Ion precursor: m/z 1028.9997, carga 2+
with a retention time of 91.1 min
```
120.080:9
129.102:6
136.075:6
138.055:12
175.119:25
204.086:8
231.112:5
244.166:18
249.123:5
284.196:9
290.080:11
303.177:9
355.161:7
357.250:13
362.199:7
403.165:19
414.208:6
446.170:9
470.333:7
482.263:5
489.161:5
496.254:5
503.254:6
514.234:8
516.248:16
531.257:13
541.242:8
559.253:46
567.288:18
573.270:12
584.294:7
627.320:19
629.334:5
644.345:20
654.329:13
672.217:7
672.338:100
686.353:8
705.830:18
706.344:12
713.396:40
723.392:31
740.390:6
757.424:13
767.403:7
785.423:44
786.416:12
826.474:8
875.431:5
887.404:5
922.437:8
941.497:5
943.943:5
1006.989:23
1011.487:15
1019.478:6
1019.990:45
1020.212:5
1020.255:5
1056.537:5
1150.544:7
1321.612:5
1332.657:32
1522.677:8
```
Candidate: IGIFSENEEVTDRAYTGR (99%)
Modified residues: none; Theoretical neutral mass: 2055.9861 Da; Error: -0.6 ppm; Backbone bonds with an ion: 9 of 17; Source protein: Sarcoplasmic/endoplasmic reticulum calcium ATPase 1 (Atp2a1, Q8R429); Stretches of unproven order: I1-G2, F4-E6, N7-E8, V10-D12, Y15-G17
Identified fragments:
```
120.080:9 <F immonium>
129.102:6 <n/a>
136.075:6 <Y immonium>
138.055:12 <n/a>
175.119:25 <y1>
204.086:8 <n/a>
231.112:5 <n/a>
244.166:18 <n/a>
249.123:5 <n/a>
284.196:9 <b3>
290.080:11 <n/a>
303.177:9 <n/a>
355.161:7 <n/a>
357.250:13 <n/a>
362.199:7 <n/a>
403.165:19 <n/a>
414.208:6 <n/a>
446.170:9 <n/a>
470.333:7 <n/a>
482.263:5 <n/a>
489.161:5 <n/a>
496.254:5 <y4>
503.254:6 <n/a>
514.234:8 <n/a>
516.248:16 <n/a>
531.257:13 <n/a>
541.242:8 <n/a>
559.253:46 <n/a>
567.288:18 <y5>
573.270:12 <n/a>
584.294:7 <y10(2+)>
627.320:19 <n/a>
629.334:5 <b6-18>
644.345:20 <n/a>
654.329:13 <n/a>
672.217:7 <n/a>
672.338:100 <n/a>
686.353:8 <n/a>
705.830:18 <y12(2+)>
706.344:12 <n/a>
713.396:40 <n/a>
723.392:31 <y6>
740.390:6 <n/a>
757.424:13 <n/a>
767.403:7 <n/a>
785.423:44 <n/a>
786.416:12 <n/a>
826.474:8 <n/a>
875.431:5 <n/a>
887.404:5 <y15(2+)>
922.437:8 <y8-17>
941.497:5 <n/a>
943.943:5 <y16(2+)>
1006.989:23 <n/a>
1011.487:15 <n/a>
1019.478:6 <b9>
1019.990:45 <prec-18(2+)>
1020.212:5 <n/a>
1020.255:5 <n/a>
1056.537:5 <n/a>
1150.544:7 <y10-17>
1321.612:5 <n/a>
1332.657:32 <n/a>
1522.677:8 <y13-17>
```

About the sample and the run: Source species: Mus musculus. Experimental condition: genotype: wild type; material: skeletal muscle; extract: integral membrane fraction (carbonate-extracted); time: adult. Proteins were digested with trypsin.